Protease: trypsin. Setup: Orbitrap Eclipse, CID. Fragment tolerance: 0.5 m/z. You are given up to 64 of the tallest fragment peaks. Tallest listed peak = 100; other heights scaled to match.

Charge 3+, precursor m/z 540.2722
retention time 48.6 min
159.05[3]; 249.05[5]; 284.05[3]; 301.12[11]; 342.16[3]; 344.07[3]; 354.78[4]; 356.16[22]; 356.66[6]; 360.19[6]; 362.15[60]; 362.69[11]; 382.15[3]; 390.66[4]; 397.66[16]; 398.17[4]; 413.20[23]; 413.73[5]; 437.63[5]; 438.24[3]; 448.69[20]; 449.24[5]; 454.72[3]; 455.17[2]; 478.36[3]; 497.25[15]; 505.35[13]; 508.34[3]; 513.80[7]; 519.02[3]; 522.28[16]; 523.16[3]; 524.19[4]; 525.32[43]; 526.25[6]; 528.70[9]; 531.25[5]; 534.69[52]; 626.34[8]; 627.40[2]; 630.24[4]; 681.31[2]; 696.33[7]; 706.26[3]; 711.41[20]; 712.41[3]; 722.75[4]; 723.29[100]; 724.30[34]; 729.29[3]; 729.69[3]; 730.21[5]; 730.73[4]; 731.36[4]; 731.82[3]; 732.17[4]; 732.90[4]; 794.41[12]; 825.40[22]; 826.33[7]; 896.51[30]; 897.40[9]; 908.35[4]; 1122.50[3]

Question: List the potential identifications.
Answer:
  (+304.21)-GYWNAPEHNAR | very strong, 99%

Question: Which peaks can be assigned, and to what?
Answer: imm. W (159.05), y3-H2O (342.16), b3²⁺ (356.16), y3 (360.19), y6²⁺ or b1 (362.15), y7²⁺ (397.66), b4²⁺ (413.20), b5²⁺ (448.69), y8²⁺ (454.72), y4 (497.25), b2 (525.32), b2 M+1 (526.25), prec-H2O³⁺ (534.69), y5 (626.34), y5 M+1 (627.40), b8²⁺ (630.24), b3 (711.41), b3 M+1 (712.41), y6 (723.29), y6 M+1 (724.30), y7 (794.41), b4 (825.40), b4 M+1 (826.33), b5 (896.51), b5 M+1 (897.40), y8 (908.35), b7 (1122.50)

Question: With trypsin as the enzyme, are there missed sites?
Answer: Missed cleavages: none.

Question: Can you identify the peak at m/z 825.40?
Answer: The ion at m/z 825.40 is b4, corresponding to the first 4 residues (GYWN), charge 1+.